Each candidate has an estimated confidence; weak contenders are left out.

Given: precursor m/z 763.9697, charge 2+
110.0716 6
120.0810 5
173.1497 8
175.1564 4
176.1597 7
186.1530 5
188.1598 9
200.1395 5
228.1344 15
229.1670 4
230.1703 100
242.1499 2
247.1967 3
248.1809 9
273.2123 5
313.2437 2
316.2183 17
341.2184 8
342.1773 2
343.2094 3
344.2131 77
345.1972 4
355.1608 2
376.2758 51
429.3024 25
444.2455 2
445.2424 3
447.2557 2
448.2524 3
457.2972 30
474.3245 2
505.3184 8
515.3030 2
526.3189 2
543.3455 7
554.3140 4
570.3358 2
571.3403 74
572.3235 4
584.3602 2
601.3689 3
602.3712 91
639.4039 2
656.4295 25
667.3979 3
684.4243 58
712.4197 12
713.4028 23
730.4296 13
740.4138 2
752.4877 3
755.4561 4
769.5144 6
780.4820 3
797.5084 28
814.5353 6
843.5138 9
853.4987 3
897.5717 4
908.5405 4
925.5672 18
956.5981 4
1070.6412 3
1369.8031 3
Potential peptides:
#1 [TMT6plex]-NINLIQPEK[TMT6plex] (0.99)
PTMs: a TMT 6/10/11-plex tag on the N-terminus and a TMT 6/10/11-plex tag on K9; Matched intensity: 86%; Protein match: Rhoptry neck protein 3 (PF3D7_1252100, Q8I4R5); Protein positions: 1099-1107; Order not shown by the fragments: none
Peak annotations:
  376.2758 y1 +K[TMT6plex]
  505.3184 y2 +E
  602.3712 y3 +P
  730.4296 y4 +Q
  843.5138 y5 +I
  956.5981 y6 +L
  1070.6412 y7 +N
  344.2131 b1 +[TMT6plex]-N
  457.2972 b2 +I
  571.3403 b3 +N
  684.4243 b4 +L
  797.5084 b5 +I
  925.5672 b6 +Q
  584.3602 y3-H2O
  712.4197 y4-H2O
  713.4028 y4-NH3
  554.3140 b3-NH3
  667.3979 b4-NH3
  780.4820 b5-NH3
  908.5405 b6-NH3
  316.2183 a1
  429.3024 a2
  543.3455 a3
  656.4295 a4
  769.5144 a5
  897.5717 a6
  755.4561 precursor-NH3^2
  200.1395 int. IN-CO
  228.1344 int. IN
  242.1499 int. IQ
  341.2184 int. INL
  355.1608 int. QPE
  230.1703 cleaved tag

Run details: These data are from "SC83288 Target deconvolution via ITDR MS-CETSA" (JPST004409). The material is from Plasmodium falciparum. Conditions of this sample: run type: fraction series; material: live cells; treatment: SC83288 dose series and vehicle (DMSO); thermal challenge temperature: 37 °C; TMT channels: 10-point SC83288 concentration range and DMSO; fraction: 8. Digested with trypsin. The measurements used Q Exactive as the mass spectrometer and HCD for fragmentation.